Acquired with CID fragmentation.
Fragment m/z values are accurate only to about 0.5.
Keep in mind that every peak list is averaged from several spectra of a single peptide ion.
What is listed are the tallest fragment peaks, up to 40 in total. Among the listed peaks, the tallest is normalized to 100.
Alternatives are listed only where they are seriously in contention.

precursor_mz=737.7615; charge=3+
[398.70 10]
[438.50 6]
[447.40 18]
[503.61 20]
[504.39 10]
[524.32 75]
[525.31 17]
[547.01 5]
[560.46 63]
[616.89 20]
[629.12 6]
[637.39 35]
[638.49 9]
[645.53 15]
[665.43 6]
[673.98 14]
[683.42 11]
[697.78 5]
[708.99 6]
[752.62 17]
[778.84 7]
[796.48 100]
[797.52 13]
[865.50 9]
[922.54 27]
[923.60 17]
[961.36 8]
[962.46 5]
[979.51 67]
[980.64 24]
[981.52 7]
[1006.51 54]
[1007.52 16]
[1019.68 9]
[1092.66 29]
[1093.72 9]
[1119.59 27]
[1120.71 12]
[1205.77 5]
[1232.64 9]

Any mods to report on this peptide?
Yes. What should be reported: a TMT 6/10/11-plex tag on the N-terminus.

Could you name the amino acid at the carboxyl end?
The residue is arginine (R).

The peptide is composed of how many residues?
18 amino acid residues.

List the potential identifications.
(tmt)-LEPNLPLIIGGIDIPHDR
Est. probability: 0.99
Could also be: -

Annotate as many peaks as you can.
447.40	b6 2+
524.32	y4
525.31	y4 13C
547.01	y10 2+
560.46	b8 2+
616.89	b9 2+
637.39	y5
638.49	y5 13C
645.53	b10 2+
673.98	b11 2+
683.42	b4
796.48	b5
797.52	b5 13C
865.50	y7
922.54	y8
923.60	y8 13C
979.51	y9
980.64	y9 13C
1006.51	b7
1007.52	b7 13C
1092.66	y10
1093.72	y10 13C
1119.59	b8
1120.71	b8 13C
1205.77	y11

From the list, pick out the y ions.
y4, y5, y7, y8, y9, y10 and y11.

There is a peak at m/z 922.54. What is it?
You are looking at y8 at m/z 922.54, which corresponds to the last 8 residues (GIDIPHDR), charge 1+.